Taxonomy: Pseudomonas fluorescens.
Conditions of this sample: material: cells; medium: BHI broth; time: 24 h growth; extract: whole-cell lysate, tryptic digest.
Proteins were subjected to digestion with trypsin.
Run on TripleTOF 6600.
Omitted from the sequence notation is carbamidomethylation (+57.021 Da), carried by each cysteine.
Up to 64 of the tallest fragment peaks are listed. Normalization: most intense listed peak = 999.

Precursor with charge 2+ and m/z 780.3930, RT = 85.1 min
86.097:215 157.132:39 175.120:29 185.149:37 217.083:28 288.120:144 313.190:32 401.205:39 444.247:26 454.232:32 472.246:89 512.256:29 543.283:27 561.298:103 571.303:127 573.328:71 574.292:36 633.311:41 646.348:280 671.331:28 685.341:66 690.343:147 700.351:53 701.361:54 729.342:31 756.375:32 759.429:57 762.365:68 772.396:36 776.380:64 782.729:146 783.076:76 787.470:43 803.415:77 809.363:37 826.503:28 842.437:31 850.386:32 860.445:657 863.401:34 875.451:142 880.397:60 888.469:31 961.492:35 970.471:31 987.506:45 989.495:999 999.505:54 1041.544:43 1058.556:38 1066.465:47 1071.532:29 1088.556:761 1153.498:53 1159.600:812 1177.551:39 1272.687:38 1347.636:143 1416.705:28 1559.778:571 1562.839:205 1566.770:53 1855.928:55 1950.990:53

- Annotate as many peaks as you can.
  y1+ +R: 175.12
y5+: 561.30
y6+ +E: 690.34
y7+ +L: 803.42
y8+ +G: 860.45
y9+ +E: 989.50
y10+ +V: 1088.56
y11+ +A: 1159.60
y12+ +L: 1272.69
b2+ +TD: 217.08
b3+ +A: 288.12
b4+ +L: 401.21
b5+ +A: 472.25
b6+ +V: 571.30
b7+ +E: 700.35
b10+ +GLE: 999.51
y5-H2O+: 543.28
y8-H2O+: 842.44
y10-NH3+: 1071.53
b5-H2O+: 454.23
a5+: 444.25
Imm-L/I: 86.10

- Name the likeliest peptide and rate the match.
  1) TDALAVEGLESALDR	probable, 90%
Probable second peptide in the scan: VIDDELLEDIETR (2+, m/z 780.39): b6+ 685.34, y6+ 762.37, y7+ 875.45, y11+ 1347.64